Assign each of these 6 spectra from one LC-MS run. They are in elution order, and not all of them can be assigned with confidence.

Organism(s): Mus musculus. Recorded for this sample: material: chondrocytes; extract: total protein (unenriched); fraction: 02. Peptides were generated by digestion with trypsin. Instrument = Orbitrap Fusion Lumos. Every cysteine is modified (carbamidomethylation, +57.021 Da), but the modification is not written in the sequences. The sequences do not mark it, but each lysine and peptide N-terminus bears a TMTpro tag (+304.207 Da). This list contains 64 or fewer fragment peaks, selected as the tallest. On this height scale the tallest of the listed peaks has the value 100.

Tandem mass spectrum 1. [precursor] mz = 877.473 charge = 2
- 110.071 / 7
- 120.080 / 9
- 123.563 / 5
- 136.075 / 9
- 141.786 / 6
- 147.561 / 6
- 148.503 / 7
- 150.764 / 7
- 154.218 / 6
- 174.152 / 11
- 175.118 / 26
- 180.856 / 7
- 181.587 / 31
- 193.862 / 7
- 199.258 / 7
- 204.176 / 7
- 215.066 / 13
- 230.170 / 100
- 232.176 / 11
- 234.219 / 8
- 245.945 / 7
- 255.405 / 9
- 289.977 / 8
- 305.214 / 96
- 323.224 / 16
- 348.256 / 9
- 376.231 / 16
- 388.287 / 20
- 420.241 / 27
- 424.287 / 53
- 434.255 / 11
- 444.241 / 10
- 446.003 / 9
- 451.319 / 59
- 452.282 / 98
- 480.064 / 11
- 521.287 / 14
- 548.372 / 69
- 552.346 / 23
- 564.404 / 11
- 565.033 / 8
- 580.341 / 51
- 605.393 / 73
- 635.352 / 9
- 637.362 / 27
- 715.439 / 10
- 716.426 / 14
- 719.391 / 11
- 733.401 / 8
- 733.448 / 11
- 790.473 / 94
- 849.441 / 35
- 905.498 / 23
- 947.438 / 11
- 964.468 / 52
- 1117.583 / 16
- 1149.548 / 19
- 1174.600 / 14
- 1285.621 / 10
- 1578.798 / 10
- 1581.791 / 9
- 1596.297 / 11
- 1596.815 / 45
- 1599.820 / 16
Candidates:
* FQGPDN[+0.9840]GQGPK (prob. 0.99)
Modifications: deamidation on N6
Cleavages seen: 9 of 10
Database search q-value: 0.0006
Order not shown by the fragments: P4-D5
Peak identities: imm F = 120.080; tag ion = 305.214; a1 = 424.287; y1 = 451.319; b1 = 452.282; y2 = 548.372; a2 = 552.346; b2 = 580.341; y3 = 605.393; b3 = 637.362; y4-H2O = 715.439; y4-NH3 = 716.426; y4 = 733.448; y5 = 790.473; b5 = 849.441; y6 = 905.498; b6-NH3 = 947.438; b6 = 964.468; y8 = 1117.583; b8 = 1149.548; y9 = 1174.600; b10-H2O = 1285.621

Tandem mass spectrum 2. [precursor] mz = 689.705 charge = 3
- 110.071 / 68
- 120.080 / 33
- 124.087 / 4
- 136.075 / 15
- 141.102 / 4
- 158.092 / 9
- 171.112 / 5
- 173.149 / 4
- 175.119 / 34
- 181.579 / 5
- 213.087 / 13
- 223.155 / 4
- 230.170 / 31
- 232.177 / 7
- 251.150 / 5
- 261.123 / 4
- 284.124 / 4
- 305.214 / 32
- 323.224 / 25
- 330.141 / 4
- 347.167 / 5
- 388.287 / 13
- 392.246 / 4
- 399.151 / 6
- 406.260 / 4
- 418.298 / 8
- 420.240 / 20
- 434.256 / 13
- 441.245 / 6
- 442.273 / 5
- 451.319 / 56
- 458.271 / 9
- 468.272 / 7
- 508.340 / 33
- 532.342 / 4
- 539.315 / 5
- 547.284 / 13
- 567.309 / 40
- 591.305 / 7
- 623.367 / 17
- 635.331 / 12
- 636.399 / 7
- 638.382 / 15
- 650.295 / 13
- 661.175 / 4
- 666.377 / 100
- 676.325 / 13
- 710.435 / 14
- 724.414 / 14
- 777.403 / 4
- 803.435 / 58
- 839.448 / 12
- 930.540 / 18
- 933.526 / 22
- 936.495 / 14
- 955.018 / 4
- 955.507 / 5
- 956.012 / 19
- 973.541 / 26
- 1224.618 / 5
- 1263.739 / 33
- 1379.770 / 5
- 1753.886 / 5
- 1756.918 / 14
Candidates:
* DFVHLGASPDTN[+0.9840]GK (prob. 0.99)
Modifications: deamidation on N12
Cleavages seen: 11 of 13
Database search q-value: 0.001
Order not shown by the fragments: L5-G6, A7-S8
Peak identities: imm H = 110.071; imm F = 120.080; internal LG = 171.112; internal PD = 213.087; internal HL-CO = 223.155; internal HL = 251.150; tag ion = 305.214; a1 = 392.246; b1 = 420.240; y1 = 451.319; y2 = 508.340; a2 = 539.315; b2 = 567.309; y3 = 623.367; a3 = 638.382; b3 = 666.377; y4 = 724.414; b4 = 803.435; y5 = 839.448; y6 = 936.495; b6 = 973.541

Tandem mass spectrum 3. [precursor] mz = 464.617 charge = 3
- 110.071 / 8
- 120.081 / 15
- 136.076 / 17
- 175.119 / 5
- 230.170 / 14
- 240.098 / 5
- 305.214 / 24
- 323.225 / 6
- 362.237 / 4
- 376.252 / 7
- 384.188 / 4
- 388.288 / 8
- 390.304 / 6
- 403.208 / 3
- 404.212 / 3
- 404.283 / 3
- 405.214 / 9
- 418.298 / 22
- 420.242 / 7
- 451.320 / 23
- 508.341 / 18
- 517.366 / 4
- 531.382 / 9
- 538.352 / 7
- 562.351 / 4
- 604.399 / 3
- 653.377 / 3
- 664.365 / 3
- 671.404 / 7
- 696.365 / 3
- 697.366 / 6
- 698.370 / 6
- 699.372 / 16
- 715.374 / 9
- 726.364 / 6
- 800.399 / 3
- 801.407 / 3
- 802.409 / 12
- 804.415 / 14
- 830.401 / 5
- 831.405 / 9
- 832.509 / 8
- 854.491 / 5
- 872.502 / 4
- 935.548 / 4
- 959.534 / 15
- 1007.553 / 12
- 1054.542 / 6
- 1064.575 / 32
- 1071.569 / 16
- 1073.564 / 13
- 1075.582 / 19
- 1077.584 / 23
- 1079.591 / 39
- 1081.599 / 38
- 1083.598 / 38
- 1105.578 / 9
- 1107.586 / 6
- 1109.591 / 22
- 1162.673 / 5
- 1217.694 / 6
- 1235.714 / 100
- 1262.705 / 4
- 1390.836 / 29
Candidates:
* LVSIDSK with a sodium ion in place of a proton (+21.982 Da); the site is not settled (prob. 0.40)
* anything else (prob. 0.60)
Peak identities: tag ion = 305.214; a1 = 390.304; b1 = 418.298; y1 = 451.320; b2 = 517.366; y2 = 538.352; b3 = 604.399; b5 = 854.491

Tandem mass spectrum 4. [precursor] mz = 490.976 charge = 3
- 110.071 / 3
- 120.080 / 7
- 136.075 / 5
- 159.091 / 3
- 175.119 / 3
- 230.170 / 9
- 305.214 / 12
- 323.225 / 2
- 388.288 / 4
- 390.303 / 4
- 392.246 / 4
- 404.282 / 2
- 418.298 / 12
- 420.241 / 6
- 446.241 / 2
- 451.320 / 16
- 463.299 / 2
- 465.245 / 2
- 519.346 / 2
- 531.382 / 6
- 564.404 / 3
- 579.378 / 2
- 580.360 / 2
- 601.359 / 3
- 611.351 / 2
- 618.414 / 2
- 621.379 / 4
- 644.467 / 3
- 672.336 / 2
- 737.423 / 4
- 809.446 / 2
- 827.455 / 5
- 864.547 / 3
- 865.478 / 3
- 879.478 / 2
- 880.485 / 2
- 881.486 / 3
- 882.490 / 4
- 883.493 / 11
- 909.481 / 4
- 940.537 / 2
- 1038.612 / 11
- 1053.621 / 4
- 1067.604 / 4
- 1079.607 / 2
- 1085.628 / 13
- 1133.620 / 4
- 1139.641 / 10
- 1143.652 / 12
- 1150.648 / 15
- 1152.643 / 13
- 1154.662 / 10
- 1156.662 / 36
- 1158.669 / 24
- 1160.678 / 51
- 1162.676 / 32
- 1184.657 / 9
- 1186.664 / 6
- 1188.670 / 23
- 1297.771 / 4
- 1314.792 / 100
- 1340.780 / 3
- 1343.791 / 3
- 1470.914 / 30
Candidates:
* IILPEGAK, carrying a sodium ion in place of a proton (+21.982 Da) at an undetermined site (prob. 0.40)
* anything else (prob. 0.60)
Peak identities: tag ion = 305.214; a1 = 390.303; b1 = 418.298; y1 = 451.320; b2 = 531.382; y3 = 579.378; b3 = 644.467; y5-H2O = 809.446; y5 = 827.455; y6 = 940.537; y7 = 1053.621; p = 1470.914

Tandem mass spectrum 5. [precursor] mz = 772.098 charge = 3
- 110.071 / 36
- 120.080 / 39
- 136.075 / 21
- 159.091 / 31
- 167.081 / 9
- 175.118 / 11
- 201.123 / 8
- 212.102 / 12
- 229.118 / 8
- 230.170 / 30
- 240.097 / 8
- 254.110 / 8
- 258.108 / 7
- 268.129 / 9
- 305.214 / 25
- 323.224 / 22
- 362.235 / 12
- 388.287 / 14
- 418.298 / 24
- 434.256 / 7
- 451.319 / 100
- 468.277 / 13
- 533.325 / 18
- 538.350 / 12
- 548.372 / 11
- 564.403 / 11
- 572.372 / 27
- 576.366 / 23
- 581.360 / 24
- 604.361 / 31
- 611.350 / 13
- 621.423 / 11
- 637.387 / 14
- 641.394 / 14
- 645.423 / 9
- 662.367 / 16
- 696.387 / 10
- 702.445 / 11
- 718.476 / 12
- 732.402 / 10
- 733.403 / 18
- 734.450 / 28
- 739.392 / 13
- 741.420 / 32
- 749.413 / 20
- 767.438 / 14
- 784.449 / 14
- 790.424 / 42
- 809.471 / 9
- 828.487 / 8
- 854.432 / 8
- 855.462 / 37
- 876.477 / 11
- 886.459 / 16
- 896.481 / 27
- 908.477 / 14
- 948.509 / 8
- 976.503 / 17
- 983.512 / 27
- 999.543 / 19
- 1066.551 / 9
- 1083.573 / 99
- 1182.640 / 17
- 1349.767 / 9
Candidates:
* YLWESPSLAVEPWK at M+1 (prob. 0.99)
Modifications: only the fixed ones
Cleavages seen: 7 of 13
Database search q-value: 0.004
Order not shown by the fragments: P6-E11, P12-W13
Peak identities: imm Y = 136.075; imm W = 159.091; tag ion = 305.214; y1 = 451.319; b1 = 468.277; b2 = 581.360; y3 = 734.450; b3 = 767.438; b4 = 896.481; b5 = 983.512

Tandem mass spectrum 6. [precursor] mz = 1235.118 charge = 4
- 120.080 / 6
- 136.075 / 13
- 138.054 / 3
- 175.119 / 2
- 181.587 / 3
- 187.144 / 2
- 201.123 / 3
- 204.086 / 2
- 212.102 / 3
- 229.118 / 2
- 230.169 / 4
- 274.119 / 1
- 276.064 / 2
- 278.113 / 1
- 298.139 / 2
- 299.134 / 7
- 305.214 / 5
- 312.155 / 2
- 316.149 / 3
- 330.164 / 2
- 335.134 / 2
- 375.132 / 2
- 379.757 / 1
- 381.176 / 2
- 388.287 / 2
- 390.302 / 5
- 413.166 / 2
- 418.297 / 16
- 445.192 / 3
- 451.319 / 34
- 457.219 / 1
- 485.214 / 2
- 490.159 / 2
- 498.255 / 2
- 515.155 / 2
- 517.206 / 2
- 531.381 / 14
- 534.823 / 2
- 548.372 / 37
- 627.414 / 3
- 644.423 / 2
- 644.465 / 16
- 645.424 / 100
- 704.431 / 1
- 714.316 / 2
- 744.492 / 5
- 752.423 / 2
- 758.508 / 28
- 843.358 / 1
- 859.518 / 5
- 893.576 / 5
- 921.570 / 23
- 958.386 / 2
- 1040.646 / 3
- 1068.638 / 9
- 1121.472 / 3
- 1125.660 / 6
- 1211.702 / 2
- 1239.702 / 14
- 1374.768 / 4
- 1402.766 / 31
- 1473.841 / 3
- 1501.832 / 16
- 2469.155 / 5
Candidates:
* ILLNYFGNYVPNSWTQEN[+0.9840]GCALCDVDTIDLSTVDVPPK (prob. 0.70)
* ILLNYFGNYVPN[+0.9840]SWTQENGCALCDVDTIDLSTVDVPPK (prob. 0.15)
* anything else (prob. 0.15)
Peak identities (first sequence): imm F = 120.080; imm Y = 136.075; internal LS = 201.123; internal PN = 212.102; internal ID = 229.118; internal SW = 274.119; internal CD = 276.064; internal NY = 278.113; internal VDT-H2O = 298.139; internal PNS = 299.134; tag ion = 305.214; internal DVP = 312.155; internal VDT = 316.149; internal DTI = 330.164; internal GNY = 335.134; internal CDV = 375.132; a1 = 390.302; b1 = 418.297; internal DTID = 445.192; y1 = 451.319; internal PNSW = 485.214; internal CDVD = 490.159; b2 = 531.381; y2 = 548.372; y3-H2O = 627.414; b3 = 644.465; y3 = 645.424; internal PNSWTQ = 714.316; y4 = 744.492; b4 = 758.508; y5 = 859.518; a5 = 893.576; b5 = 921.570; a6 = 1040.646; b6 = 1068.638; b7 = 1125.660; a8 = 1211.702; b8 = 1239.702; y10 = 1374.768; b9 = 1402.766; a10 = 1473.841; b10 = 1501.832